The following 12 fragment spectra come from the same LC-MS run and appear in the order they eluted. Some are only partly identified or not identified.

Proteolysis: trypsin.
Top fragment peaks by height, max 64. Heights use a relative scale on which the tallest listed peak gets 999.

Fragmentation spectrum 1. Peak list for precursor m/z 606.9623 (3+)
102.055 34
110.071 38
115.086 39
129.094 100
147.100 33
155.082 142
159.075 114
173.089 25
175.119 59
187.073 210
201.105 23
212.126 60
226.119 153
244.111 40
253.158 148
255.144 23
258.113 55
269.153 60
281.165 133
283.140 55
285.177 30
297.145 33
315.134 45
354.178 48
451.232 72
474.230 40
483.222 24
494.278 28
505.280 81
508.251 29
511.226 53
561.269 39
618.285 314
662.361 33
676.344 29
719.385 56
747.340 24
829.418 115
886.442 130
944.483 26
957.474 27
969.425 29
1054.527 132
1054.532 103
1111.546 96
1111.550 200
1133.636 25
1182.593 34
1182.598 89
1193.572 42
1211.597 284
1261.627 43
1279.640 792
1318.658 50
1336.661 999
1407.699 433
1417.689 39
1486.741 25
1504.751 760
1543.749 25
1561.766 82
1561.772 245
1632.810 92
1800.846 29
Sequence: unknown

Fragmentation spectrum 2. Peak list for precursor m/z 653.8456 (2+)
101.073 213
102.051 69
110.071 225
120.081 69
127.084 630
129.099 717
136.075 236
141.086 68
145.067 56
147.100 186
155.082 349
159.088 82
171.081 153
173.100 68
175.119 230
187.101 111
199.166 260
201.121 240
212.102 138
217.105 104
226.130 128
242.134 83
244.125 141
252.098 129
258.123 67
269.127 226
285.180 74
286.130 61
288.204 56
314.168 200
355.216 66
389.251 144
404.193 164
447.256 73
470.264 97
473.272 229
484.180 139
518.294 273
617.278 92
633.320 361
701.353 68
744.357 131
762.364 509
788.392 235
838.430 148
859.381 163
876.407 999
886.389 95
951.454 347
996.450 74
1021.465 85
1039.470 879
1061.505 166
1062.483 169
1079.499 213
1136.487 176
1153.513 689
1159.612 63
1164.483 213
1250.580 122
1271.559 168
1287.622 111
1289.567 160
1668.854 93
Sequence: ILQYSNNPQTK via the M+1 peak (strong)
Matched peaks:
136.075 → imm. Y
473.272 → y4
518.294 → b4
701.353 → y6
788.392 → y7
951.454 → y8
1061.505 → y9-H2O
1062.483 → y9-NH3
1079.499 → y9

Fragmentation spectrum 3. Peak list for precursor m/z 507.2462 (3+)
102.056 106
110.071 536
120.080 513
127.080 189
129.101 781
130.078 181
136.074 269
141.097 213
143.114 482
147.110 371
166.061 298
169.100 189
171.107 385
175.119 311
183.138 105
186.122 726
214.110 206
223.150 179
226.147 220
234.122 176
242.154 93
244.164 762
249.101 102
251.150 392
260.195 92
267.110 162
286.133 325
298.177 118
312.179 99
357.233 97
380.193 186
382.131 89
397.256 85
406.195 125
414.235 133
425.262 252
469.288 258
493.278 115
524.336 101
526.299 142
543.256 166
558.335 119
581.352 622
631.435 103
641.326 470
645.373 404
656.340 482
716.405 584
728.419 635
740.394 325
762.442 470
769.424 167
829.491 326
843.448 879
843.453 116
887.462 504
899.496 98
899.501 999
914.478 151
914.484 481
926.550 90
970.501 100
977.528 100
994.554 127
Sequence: NVGNTM[+15.9949]FVDEHLK (very strong)
Matched peaks:
102.056 → imm. E
110.071 → imm. H
120.080 → imm. F
129.101 → y1-H2O
186.122 → a2
260.195 → y2
380.193 → internal EHL
397.256 → y3
526.299 → y4
641.326 → y5
740.394 → y6
887.462 → y7
970.501 → y8-CH4SO

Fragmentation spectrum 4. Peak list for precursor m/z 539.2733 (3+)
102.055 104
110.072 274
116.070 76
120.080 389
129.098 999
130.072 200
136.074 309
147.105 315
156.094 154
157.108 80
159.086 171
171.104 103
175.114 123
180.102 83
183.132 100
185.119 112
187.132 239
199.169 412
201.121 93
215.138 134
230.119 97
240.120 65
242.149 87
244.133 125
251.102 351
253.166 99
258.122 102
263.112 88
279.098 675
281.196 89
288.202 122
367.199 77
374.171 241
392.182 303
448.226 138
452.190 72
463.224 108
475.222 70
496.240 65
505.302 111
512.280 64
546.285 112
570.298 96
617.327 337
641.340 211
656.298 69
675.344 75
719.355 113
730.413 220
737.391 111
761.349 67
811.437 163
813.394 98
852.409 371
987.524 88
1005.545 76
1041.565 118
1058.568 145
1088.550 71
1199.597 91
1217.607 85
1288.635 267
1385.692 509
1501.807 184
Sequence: GATPAEDDKLAEELR via the M+1 peak (very strong)
Matched peaks:
102.055 → imm. E
157.108 → y1-H2O
288.202 → y2
546.285 → y4
617.327 → y5
730.413 → y6
1088.550 → y9
1199.597 → y10-H2O
1217.607 → y10
1288.635 → y11
1385.692 → y12

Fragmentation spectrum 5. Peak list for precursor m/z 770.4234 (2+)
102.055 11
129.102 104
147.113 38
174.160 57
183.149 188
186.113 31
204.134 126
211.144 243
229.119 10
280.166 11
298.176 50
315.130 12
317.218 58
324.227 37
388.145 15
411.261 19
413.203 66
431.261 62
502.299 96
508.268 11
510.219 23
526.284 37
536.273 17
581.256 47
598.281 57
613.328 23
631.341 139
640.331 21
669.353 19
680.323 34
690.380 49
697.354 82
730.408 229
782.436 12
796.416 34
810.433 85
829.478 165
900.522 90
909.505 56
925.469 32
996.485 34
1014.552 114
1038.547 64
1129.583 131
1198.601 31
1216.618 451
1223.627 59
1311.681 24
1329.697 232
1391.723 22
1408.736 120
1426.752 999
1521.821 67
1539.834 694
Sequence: IALSENS[-18.0106]IVEANLGK (very weak) or IALS[-18.0106]ENSIVEANLGK (very weak) or IALSE[-18.0106]NSIVEANLGK (very weak)
Positional isomers that this scan does not fully resolve.
Matched peaks for the first candidate:
102.055 → imm. E
129.102 → y1-H2O
147.113 → y1
204.134 → y2
229.119 → internal VE
315.130 → internal EAN
317.218 → y3
431.261 → y4
502.299 → y5
613.328 → y6-H2O
631.341 → y6
669.353 → y13-H2O^2+
680.323 → b7-NH3
697.354 → b7
730.408 → y7
782.436 → a8
810.433 → b8
909.505 → b9
1038.547 → b10
1223.627 → b12
1408.736 → y14-H2O
1426.752 → y14
1539.834 → precursor

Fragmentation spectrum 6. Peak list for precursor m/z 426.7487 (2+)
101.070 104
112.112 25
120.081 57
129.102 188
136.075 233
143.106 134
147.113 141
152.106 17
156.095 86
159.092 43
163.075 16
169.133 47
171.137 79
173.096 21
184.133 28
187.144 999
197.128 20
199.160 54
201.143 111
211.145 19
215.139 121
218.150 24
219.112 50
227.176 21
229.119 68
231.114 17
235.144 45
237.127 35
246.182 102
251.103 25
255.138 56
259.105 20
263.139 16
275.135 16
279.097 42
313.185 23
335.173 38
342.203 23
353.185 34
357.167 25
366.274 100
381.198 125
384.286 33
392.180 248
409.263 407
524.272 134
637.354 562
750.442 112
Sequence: TLLDYVK via the M+1 peak (very strong)
Matched peaks:
129.102 → y1-H2O
136.075 → imm. Y
147.113 → y1
187.144 → a2
197.128 → b2-H2O
215.139 → b2
227.176 → internal LL
229.119 → internal LD
235.144 → internal YV-CO
246.182 → y2
251.103 → internal DY-CO
263.139 → internal YV
279.097 → internal DY
342.203 → internal LLD
392.180 → internal LDY
524.272 → y4
637.354 → y5
750.442 → y6

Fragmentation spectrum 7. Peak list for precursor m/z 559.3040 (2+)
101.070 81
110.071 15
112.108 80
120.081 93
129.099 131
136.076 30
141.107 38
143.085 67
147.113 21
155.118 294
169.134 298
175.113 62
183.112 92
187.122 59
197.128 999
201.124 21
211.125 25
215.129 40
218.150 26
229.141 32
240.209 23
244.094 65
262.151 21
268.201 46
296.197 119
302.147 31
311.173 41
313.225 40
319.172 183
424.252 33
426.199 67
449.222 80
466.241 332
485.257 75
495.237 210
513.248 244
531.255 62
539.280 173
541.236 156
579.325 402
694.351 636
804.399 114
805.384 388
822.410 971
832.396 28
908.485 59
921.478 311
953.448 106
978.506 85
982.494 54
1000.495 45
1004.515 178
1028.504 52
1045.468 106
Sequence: [+26.0157]-LGVQDLFGSR (strong)
Matched peaks:
101.070 → imm. Q
120.081 → imm. F
169.134 → a2
197.128 → b2
244.094 → internal QD
262.151 → y2
268.201 → a3
296.197 → b3
302.147 → y3-NH3
319.172 → y3
424.252 → b4
466.241 → y4
539.280 → b5
579.325 → y5
694.351 → y6
804.399 → y7-H2O
805.384 → y7-NH3
822.410 → y7
921.478 → y8
978.506 → y9

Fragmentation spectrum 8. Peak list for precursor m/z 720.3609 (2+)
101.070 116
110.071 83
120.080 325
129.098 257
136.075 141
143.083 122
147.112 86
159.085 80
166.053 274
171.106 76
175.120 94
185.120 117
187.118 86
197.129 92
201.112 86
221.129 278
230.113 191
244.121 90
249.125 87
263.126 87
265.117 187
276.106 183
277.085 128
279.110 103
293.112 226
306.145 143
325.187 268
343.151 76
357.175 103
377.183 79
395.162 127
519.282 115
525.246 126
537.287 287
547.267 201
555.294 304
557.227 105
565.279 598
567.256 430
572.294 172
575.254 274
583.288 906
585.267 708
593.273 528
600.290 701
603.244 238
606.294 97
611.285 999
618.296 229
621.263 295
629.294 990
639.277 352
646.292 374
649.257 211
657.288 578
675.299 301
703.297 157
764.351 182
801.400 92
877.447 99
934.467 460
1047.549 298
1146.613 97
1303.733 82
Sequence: EYVLGLSMELER via the M+1 peak (moderate)
Matched peaks:
136.075 → imm. Y
175.120 → y1
265.117 → a2
293.112 → b2
764.351 → y6
877.447 → y7
934.467 → y8
1047.549 → y9
1146.613 → y10

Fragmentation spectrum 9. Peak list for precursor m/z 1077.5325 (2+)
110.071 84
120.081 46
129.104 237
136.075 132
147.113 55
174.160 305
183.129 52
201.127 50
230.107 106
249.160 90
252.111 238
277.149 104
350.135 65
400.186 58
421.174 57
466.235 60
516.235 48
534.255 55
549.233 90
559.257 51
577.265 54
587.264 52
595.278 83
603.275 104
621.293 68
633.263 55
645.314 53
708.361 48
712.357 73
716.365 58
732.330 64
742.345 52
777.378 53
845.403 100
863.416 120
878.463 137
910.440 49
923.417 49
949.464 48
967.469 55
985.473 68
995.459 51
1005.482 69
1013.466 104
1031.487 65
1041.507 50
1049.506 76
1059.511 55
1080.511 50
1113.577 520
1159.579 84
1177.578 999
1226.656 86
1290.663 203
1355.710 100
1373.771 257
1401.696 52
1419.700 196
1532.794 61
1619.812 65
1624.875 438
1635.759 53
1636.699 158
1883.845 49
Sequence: LYADASIEIPSDGLLEM[+15.9949]TAK via the M+1 peak (strong)
Matched peaks:
129.104 → y1-H2O
136.075 → imm. Y
147.113 → y1
201.127 → y2-NH3
249.160 → a2
350.135 → internal YAD
421.174 → internal YADA
466.235 → y4
534.255 → b5
577.265 → y5-H2O
595.278 → y5
603.275 → b6-H2O
621.293 → b6
708.361 → y6
716.365 → b7-H2O
845.403 → b8-H2O
863.416 → b8
878.463 → y8
1080.511 → y10
1113.577 → y11-CH4SO
1159.579 → y11-H2O
1177.578 → y11
1226.656 → y12-CH4SO
1290.663 → y12
1355.710 → y13-CH4SO
1401.696 → y13-H2O
1419.700 → y13
1532.794 → y14
1619.812 → y15

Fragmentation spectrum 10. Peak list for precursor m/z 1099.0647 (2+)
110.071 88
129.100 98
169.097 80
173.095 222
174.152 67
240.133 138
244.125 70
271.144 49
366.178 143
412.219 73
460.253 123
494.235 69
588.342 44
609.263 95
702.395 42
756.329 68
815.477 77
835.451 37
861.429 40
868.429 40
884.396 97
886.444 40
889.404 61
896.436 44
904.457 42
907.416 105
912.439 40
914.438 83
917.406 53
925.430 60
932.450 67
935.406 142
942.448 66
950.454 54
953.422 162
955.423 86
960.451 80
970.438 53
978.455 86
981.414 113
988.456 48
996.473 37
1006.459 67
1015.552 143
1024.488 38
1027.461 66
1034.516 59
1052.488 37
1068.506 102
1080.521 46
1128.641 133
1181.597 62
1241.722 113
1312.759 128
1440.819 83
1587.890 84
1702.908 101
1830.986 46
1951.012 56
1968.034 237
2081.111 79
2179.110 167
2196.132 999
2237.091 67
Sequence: DIHQDFQALLAELNKPSTR via the M+1 peak (strong)
Matched peaks:
110.071 → imm. H
366.178 → b3
460.253 → y4
494.235 → b4
588.342 → y5
609.263 → b5
702.395 → y6
756.329 → b6
815.477 → y7
884.396 → b7
955.423 → b8
1015.552 → y9
1068.506 → b9
1128.641 → y10
1181.597 → b10
1241.722 → y11
1312.759 → y12
1440.819 → y13
1587.890 → y14
1702.908 → y15
1830.986 → y16
1951.012 → y17-NH3
1968.034 → y17
2081.111 → y18
2196.132 → precursor

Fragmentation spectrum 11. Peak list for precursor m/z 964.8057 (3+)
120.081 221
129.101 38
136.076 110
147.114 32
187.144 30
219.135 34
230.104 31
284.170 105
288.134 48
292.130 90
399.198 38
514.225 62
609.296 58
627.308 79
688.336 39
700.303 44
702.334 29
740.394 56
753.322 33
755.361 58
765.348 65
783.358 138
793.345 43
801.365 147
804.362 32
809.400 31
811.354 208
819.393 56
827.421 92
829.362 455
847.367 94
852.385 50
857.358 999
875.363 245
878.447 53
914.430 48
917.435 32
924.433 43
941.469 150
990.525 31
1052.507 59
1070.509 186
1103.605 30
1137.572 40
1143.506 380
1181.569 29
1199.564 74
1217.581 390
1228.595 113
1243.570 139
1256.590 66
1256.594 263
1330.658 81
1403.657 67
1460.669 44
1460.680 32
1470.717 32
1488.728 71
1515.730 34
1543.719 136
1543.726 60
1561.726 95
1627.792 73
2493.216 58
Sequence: YQVGDHITGGDIFGTIFENSLLDDHK via the M+1 peak (very strong)
Matched peaks:
120.081 → imm. F
129.101 → y1-H2O
136.076 → imm. Y
147.114 → y1
284.170 → y2
292.130 → b2
399.198 → y3
514.225 → y4
609.296 → y10^2+
627.308 → y5
700.303 → b6
702.334 → b13^2+
740.394 → y6
827.421 → y7
914.430 → b8
924.433 → y8-NH3
941.469 → y8
1052.507 → y9-H2O
1070.509 → y9
1143.506 → b11
1199.564 → y10-H2O
1217.581 → y10
1228.595 → a12
1256.590 → b12
1330.658 → y11
1403.657 → b13
1460.680 → b14
1470.717 → y13-H2O
1488.728 → y13
1543.719 → b15-H2O
1561.726 → b15
2493.216 → b23

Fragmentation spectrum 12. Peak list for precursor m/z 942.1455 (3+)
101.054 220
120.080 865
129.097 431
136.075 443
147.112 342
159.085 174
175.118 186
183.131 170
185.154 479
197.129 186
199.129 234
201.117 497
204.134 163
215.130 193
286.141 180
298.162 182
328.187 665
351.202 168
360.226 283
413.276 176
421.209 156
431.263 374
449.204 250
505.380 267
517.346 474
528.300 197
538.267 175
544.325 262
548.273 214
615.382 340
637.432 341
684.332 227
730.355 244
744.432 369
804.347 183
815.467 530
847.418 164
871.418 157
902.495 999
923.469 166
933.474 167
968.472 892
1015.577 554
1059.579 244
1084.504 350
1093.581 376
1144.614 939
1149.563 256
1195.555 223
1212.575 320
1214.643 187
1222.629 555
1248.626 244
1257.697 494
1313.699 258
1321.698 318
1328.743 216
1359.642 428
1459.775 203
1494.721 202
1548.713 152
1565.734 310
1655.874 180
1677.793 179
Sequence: IVDISYGGENGFNQAIELSAEALANVK via the M+2 peak (strong) or IVDISYGGEN[+0.9840]GFNQAIELSAEALANVK via the M+1 peak (very weak)
A deamidated peptide is hard to tell from a heavier isotope of the unmodified one.
Matched peaks for the first candidate:
120.080 → imm. F
136.075 → imm. Y
147.112 → y1
328.187 → b3
360.226 → y3
421.209 → internal ISYG
431.263 → y4
528.300 → b5
615.382 → y6
744.432 → y7
815.467 → y8
902.495 → y9
1015.577 → y10
1144.614 → y11
1257.697 → y12
1328.743 → y13
1548.713 → b15-NH3
1565.734 → b15